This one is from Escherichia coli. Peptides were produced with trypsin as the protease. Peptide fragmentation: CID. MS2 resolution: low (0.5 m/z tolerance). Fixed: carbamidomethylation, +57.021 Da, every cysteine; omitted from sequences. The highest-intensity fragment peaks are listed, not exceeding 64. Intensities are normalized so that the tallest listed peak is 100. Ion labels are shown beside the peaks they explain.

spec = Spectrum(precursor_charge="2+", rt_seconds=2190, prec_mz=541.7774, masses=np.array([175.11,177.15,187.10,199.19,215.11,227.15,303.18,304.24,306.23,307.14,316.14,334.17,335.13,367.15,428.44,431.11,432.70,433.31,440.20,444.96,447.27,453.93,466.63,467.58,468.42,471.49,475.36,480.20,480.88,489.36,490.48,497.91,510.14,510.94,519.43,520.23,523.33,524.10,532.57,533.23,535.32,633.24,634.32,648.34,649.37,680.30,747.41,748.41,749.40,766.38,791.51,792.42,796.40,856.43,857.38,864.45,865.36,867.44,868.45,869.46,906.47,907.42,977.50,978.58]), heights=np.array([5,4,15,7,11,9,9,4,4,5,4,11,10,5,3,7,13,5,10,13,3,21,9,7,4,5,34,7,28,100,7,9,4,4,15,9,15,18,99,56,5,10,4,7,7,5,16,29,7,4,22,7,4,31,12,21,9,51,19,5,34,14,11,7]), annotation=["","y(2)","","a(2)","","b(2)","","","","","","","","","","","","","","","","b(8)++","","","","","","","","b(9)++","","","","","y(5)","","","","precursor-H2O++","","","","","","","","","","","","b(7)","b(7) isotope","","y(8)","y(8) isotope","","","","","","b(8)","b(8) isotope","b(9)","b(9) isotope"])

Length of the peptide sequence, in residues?
Its length is 10 residues.

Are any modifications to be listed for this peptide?
No.

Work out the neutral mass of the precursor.
In daltons, 1081.540, from (m/z − 1.00728) × 2.

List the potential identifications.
{"LLAEHNLDAS": 0.90}

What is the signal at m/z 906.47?
m/z 906.47 is labelled b(8), which refers to the first 8 residues (LLAEHNLD), charge 1+.

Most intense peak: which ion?
The peak at m/z 489.36 is assigned to b(9)++, which represents the first 9 residues (LLAEHNLDA), charge 2+.